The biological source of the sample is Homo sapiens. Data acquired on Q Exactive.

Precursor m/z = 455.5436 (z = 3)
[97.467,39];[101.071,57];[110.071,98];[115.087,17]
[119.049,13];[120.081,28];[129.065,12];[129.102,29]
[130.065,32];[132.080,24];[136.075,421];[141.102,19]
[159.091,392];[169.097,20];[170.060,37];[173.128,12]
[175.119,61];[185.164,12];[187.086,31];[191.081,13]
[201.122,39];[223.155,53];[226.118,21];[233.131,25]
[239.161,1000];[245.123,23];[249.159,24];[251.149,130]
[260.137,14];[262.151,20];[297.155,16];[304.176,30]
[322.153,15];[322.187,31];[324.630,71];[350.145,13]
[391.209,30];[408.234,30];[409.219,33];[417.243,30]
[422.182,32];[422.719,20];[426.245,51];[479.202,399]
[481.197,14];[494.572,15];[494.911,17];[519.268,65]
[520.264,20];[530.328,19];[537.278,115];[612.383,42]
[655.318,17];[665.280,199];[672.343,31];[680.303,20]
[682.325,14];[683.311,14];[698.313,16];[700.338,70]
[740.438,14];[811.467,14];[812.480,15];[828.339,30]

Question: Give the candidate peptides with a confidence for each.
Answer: HLASQYWGC(cam)SR
Estimated probability: 99%

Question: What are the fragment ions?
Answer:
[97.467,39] [?];[101.071,57] [imm. Q];[110.071,98] [imm. H];[115.087,17] [?]
[119.049,13] [?];[120.081,28] [?];[129.065,12] [?];[129.102,29] [?]
[130.065,32] [?];[132.080,24] [?];[136.075,421] [imm. Y];[141.102,19] [?]
[159.091,392] [imm. W];[169.097,20] [?];[170.060,37] [?];[173.128,12] [?]
[175.119,61] [y1];[185.164,12] [?];[187.086,31] [?];[191.081,13] [?]
[201.122,39] [?];[223.155,53] [a2];[226.118,21] [?];[233.131,25] [?]
[239.161,1000] [?];[245.123,23] [y2-NH3];[249.159,24] [?];[251.149,130] [b2]
[260.137,14] [b5-H2O²⁺];[262.151,20] [y2];[297.155,16] [?];[304.176,30] [b3-H2O]
[322.153,15] [int. YW-CO];[322.187,31] [b3];[324.630,71] [y5-NH3²⁺];[350.145,13] [int. YW]
[391.209,30] [b4-H2O];[408.234,30] [?];[409.219,33] [b4];[417.243,30] [?]
[422.182,32] [y3];[422.719,20] [?];[426.245,51] [?];[479.202,399] [y4]
[481.197,14] [?];[494.572,15] [?];[494.911,17] [?];[519.268,65] [b5-H2O]
[520.264,20] [b5-H2O iso1];[530.328,19] [?];[537.278,115] [b5];[612.383,42] [?]
[655.318,17] [?];[665.280,199] [y5];[672.343,31] [a6];[680.303,20] [?]
[682.325,14] [b6-H2O];[683.311,14] [b6-NH3];[698.313,16] [?];[700.338,70] [b6]
[740.438,14] [?];[811.467,14] [?];[812.480,15] [?];[828.339,30] [y6]

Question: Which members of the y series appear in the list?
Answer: y1, y2, y3, y4, y5 and y6.